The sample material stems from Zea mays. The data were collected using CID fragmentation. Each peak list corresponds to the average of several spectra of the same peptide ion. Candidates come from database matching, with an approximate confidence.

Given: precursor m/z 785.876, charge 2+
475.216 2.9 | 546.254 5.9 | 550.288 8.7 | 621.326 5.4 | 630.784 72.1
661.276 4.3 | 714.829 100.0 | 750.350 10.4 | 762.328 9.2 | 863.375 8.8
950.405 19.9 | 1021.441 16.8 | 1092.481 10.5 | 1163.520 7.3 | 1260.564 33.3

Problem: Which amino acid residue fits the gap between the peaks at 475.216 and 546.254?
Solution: Subtraction gives 71.038, which matches the residue mass of alanine (A) (71.037).

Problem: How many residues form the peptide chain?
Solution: It contains 17 residues.

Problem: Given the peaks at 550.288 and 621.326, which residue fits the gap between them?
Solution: The step is 71.038; alanine (A) has residue mass 71.037 and matches it.

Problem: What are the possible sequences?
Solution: AAPAPAAASTTDAGQDR
Estimated confidence: near certain

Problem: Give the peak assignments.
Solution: 475.216 (y4); 546.254 (y5); 661.276 (y6); 762.328 (y7); 863.375 (y8); 950.405 (y9); 1021.441 (y10); 1092.481 (y11); 1163.520 (y12); 1260.564 (y13); 630.784 (y13 2+); 714.829 (y15 2+); 750.350 (y16 2+); 550.288 (b7); 621.326 (b8)

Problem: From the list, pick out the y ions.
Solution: y4, y5, y6, y7, y8, y9, y10, y11, y12, y13, y15 and y16.

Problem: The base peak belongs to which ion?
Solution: m/z 714.829 is assigned as y15 2+, that is, the last 15 residues (PAPAAASTTDAGQDR), charge 2+.

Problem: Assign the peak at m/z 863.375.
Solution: The signal at m/z 863.375 corresponds to y8, namely the last 8 residues (TTDAGQDR), charge 1+.